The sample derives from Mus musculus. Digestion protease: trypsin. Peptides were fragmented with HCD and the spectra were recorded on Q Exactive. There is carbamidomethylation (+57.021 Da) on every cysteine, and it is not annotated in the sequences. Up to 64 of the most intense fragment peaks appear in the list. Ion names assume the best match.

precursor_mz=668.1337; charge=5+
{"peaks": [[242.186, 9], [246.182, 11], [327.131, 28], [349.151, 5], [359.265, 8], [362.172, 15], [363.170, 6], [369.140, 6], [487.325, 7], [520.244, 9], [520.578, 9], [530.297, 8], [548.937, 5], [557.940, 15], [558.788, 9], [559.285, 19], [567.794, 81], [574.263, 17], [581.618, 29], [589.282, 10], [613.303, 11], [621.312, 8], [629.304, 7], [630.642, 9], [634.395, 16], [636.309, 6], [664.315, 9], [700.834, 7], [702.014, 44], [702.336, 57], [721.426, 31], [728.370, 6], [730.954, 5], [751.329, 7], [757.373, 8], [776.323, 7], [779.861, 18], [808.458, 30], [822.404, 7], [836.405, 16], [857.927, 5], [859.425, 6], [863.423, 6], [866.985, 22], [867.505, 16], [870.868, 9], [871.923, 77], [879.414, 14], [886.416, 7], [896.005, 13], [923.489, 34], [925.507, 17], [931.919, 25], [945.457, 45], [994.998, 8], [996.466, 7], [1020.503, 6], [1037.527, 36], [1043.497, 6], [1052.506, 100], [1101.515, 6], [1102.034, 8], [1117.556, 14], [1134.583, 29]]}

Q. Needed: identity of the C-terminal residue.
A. Lysine, written K.

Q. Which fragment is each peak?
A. b(18)^2+ 1052.506, b(9)^2+ 567.794, b(15)^2+ 871.923, b(16)^2+ 945.457, y(9) 1037.527, y(8) 923.489, y(6) 721.426, y(7) 808.458, b(9) 1134.583, b(15)^3+ 581.618, int(PND) 327.131, b(9)-NH3^2+ 559.285, b(13)^2+ 779.861, y(5) 634.395, b(14)^2+ 836.405, b(14)^3+ 557.940, int(FVD) 362.172, b(7) 879.414, b(9)-NH3 1117.556, y(2) 246.182, b(13)^3+ isotope 520.578, b(2) 242.186, b(9)-H2O^2+ 558.788, b(16)^3+ 630.642, b(13)^3+ 520.244, b(19)^2+ 1102.034, b(17)^2+ 994.998, y(3) 359.265, y(4) 487.325, int(SFQ) 363.170, y(9)-NH3 1020.503, b(18)-H2O^2+ 1043.497

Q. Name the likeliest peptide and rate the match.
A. LKETEYDVRDHGDLAFVDVPNDSSFQIVK
Conf.: confident

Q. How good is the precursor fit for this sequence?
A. That is an error of +0.3 ppm, since the calculated m/z is 668.1335.